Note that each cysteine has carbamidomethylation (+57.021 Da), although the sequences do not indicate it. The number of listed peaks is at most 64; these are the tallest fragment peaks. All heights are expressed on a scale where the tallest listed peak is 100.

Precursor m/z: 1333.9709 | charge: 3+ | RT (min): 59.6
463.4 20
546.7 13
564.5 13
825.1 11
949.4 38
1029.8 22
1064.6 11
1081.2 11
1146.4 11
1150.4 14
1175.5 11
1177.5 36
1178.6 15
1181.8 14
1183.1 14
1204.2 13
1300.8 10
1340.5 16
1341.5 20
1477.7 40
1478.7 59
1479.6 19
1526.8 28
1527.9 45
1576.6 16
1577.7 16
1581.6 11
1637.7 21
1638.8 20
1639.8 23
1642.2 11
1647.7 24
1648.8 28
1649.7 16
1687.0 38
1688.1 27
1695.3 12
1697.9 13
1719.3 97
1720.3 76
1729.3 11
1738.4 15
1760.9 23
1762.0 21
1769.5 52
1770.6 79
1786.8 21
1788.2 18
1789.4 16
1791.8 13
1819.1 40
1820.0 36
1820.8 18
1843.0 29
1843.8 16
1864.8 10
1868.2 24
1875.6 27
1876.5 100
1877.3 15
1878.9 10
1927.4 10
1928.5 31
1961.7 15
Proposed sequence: HLIVTPSGCGEQNMIGM(ox)TPTVIAVHYLDETEQWEK (80%); HLIVTPSGCGEQNM(ox)IGMTPTVIAVHYLDETEQWEK (15%)
The doubt is over which residue is modified.
Protein: Complement C3 (C3, P01024); Organism: Homo sapiens; Measured neutral mass: 3998.891 Da
Fragment annotation for the first candidate: b4 (463.4), y7 (949.4), y17^2 (1029.8), y30^3 (1146.4), y9 (1177.5), y9+i (1178.6), y10 (1340.5), y11 (1477.7), y12 (1576.6), y12+i (1577.7), b15 (1637.7), b15+i (1638.8), y13 (1647.7), y13+i (1648.8), y31^2 (1769.5), y32^2 (1819.1), y33^2 (1875.6), b34^2 (1927.4)

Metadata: This sample is of Homo sapiens origin. The digesting enzyme was trypsin. Fragmentation: CID; instrument: LTQ Orbitrap Velos. MS2 resolution: low (0.5 m/z tolerance).